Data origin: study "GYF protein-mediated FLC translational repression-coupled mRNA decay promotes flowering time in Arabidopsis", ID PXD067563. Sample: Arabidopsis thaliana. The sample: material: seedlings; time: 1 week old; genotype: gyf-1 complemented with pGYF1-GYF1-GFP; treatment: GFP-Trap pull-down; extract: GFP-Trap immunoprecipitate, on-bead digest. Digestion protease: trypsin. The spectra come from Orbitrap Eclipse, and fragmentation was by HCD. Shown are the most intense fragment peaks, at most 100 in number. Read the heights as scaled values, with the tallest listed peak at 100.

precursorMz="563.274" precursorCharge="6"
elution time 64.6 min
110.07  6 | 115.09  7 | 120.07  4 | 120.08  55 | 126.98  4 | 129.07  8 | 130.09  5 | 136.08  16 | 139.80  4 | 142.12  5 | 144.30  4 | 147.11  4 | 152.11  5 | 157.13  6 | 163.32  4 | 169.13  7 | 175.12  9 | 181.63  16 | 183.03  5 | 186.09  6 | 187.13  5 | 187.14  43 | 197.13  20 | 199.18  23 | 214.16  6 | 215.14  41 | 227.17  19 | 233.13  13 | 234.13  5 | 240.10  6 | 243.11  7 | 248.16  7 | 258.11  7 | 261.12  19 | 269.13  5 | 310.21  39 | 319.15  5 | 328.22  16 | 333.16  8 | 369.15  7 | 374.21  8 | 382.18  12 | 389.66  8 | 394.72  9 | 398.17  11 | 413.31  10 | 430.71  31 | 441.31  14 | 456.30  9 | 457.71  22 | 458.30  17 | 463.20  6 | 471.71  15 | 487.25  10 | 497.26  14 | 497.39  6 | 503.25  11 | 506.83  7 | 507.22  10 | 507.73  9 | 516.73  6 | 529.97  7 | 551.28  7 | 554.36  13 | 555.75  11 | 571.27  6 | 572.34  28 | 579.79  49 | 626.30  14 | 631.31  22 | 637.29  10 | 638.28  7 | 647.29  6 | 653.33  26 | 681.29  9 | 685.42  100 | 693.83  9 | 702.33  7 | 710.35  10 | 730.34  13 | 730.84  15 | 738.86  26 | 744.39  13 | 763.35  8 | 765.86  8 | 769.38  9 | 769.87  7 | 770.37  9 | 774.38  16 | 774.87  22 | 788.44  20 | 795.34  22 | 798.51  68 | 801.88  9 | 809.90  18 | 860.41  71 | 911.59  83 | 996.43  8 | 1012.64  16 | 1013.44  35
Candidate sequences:
1. SSGHPSQNFAPYIEQLAAGNFGQLPHEGHQR, 99%
Modifications: none; Calculated monoisotopic mass: 3373.5977 Da; Matched intensity: 42%; Residues whose order the peaks leave open: S1-H4, P5-Q7, E14-L16, G28-Q30
Peak identities: 175.12: y1; 497.26: y4; 626.30: y5; 763.35: y6; 382.18: y6^2+; 860.41: y7; 430.71: y7^2+; 487.25: y8^2+; 551.28: y9^2+; 579.79: y10^2+; 653.33: y11^2+; 710.35: y12^2+; 738.86: y13^2+; 774.38: y14^2+; 809.90: y15^2+; 369.15: b4; 681.29: b7; 795.34: b8; 398.17: b8^2+; 471.71: b9^2+; 1013.44: b10; 507.22: b10^2+; 555.75: b11^2+; 637.29: b12^2+; 693.83: b13^2+; 571.27: y10-NH3^2+; 730.34: y13-NH3^2+; 765.86: y14-NH3^2+; 389.66: b8-NH3^2+; 996.43: b10-NH3; 243.11: internal AGN; 333.16: internal NFA; 374.21: internal PYI; 503.25: internal PYIE; 631.31: internal PYIEQ; 744.39: internal PYIEQL; 110.07: imm. H; 120.08: imm. F; 136.08: imm. Y; 730.84: y13-NH3^2+ isotope